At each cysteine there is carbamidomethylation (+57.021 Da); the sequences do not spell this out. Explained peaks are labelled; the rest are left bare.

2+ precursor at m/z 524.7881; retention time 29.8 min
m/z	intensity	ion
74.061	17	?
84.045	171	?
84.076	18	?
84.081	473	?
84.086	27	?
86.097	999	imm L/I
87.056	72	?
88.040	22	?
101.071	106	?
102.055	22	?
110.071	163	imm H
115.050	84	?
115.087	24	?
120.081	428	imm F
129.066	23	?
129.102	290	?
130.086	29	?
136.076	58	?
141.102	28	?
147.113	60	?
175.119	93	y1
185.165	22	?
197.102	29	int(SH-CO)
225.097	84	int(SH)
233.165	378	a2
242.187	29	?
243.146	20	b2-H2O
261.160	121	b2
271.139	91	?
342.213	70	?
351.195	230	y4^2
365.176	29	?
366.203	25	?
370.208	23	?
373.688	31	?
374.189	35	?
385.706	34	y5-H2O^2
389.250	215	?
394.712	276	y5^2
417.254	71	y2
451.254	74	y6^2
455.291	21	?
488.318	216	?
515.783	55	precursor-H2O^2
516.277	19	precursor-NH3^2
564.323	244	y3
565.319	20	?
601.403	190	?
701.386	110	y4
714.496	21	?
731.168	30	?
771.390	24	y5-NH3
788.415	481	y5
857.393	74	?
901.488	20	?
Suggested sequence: FLSHFK[+114.0429]R (firm, 99%)
Formula: C49H73N15O11
Bond coverage: 6 of 6
Organism: Mus musculus
Neutral mass: 1047.562 Da

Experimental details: The sample under study is from Mus musculus. Recorded for this sample: material: macrophages; treatment: vehicle (PBS); extract: K-ε-GG ubiquitin remnant peptide enrichment. Proteins were proteolysed with trypsin. Peptides were fragmented with HCD and the spectra were recorded on Q Exactive.